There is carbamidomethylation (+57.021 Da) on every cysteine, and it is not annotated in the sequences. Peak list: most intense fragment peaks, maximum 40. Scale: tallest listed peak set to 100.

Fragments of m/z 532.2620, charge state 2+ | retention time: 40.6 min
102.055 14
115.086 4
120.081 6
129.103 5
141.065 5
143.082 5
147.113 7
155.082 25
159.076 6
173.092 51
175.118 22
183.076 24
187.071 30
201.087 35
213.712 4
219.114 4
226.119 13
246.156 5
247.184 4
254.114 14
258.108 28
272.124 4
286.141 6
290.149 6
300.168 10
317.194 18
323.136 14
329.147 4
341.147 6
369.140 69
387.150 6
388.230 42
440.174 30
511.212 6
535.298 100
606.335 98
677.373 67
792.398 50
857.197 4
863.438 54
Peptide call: EAADAAFAAAR - very high
Modified residues: none
Calculated mass: 1062.5094 Da
Intensity explained: 90%
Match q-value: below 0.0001
Observed mass: 1062.509 Da
Order not fixed by the main ion series: E1-A2
Fragment matches: 535.298: y(5) | 606.335: y(6) | 369.140: b(4)-H2O | 677.373: y(7) | 863.438: y(9) | 173.092: a(2) | 792.398: y(8) | 388.230: y(4) | 201.087: b(2) | 440.174: b(5)-H2O | 187.071: internal-AD | 258.108: internal-AAD | 183.076: b(2)-H2O | 175.118: y(1) | 317.194: y(3) | 102.055: a(1) | 254.114: b(3)-H2O | 300.168: y(3)-NH3 | 290.149: internal-AAF | 511.212: b(6)-H2O | 387.150: b(4) | 120.081: F immonium | 159.076: internal-AD-CO | 143.082: internal-AA | 246.156: y(2) | 219.114: internal-AF | 115.086: internal-AA-CO | 329.147: internal-AADA | 272.124: b(3)

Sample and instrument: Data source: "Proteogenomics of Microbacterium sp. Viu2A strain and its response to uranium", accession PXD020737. The sample comes from Microbacterium sp. Proteolytic enzyme: trypsin. Recorded on Q Exactive HF.